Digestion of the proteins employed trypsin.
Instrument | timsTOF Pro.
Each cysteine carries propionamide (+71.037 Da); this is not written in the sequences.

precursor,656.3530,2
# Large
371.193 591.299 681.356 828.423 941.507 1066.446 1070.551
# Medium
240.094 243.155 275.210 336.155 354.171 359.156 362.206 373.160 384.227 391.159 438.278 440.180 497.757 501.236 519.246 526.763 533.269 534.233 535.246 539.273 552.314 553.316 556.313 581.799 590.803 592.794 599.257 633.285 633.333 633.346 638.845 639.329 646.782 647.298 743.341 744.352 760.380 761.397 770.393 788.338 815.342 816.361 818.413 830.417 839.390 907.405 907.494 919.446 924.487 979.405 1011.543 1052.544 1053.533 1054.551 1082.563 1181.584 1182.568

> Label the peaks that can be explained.
275.210: y2 +KK; 552.314: y4 +NY; 681.356: y5 +E; 828.423: y6 +F; 941.507: y7 +I; 1070.551: y8 +E; 371.193: b3 +LQE; 760.380: b6 +IFE; 924.487: y7-NH3; 1052.544: y8-H2O; 1053.533: y8-NH3; 1181.584: y9-NH3; 590.803: y9-H2O²⁺; 591.299: y9-NH3²⁺; 391.159: internal-FEN; 519.246: internal-EIFE

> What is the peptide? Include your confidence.
LQEIFENYKK
ID confidence: near certain
Other possibilities: n/a

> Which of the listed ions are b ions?
b3 and b6.

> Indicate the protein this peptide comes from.
Nucleoprotein TPR (TPR, P12270), residues 675 to 684.

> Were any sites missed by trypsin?
Yes, 1: after K9.

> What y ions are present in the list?
y2, y4, y5, y6, y7 and y8.